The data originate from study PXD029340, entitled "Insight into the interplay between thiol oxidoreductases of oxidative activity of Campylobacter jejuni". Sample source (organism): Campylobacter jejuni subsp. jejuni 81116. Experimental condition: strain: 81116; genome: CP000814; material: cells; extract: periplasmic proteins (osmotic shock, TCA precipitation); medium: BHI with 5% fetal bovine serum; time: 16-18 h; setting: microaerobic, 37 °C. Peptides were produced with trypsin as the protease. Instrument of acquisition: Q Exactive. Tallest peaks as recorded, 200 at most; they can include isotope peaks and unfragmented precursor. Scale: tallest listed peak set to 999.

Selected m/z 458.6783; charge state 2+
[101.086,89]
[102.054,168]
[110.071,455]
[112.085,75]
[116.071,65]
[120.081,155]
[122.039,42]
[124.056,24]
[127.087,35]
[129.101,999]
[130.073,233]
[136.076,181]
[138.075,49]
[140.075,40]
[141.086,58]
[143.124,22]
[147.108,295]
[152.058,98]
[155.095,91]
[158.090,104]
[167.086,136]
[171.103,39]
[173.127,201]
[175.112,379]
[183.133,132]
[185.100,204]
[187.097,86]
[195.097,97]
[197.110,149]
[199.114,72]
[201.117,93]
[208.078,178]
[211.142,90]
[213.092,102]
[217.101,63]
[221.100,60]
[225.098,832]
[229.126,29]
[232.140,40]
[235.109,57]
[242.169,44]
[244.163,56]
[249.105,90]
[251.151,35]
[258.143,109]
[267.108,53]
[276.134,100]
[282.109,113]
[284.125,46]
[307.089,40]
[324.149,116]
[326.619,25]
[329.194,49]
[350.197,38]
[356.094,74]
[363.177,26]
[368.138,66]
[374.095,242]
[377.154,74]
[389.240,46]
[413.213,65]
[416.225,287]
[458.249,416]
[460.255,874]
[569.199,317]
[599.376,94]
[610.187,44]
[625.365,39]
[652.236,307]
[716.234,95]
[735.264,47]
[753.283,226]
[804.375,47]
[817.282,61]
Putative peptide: VTM[+15.9949]NMC[+45.9877]R, probability 0.90
Elemental formula: C33H61N11O11S4
Precursor error: -1.6 ppm
Bond coverage: 3 of 6
From protein: Alpha-2-macroglobulin (A2M, Q7SIH1)
Protein's organism: Bos taurus
Order not fixed by the main ion series: N4-R7
Fragment annotation: 158.09 [y1-NH3], 173.13 [a2], 307.09 [y2-NH3], 569.20 [y4], 652.24 [y5-CH4SO], 716.23 [y5], 753.28 [y6-CH4SO], 817.28 [y6]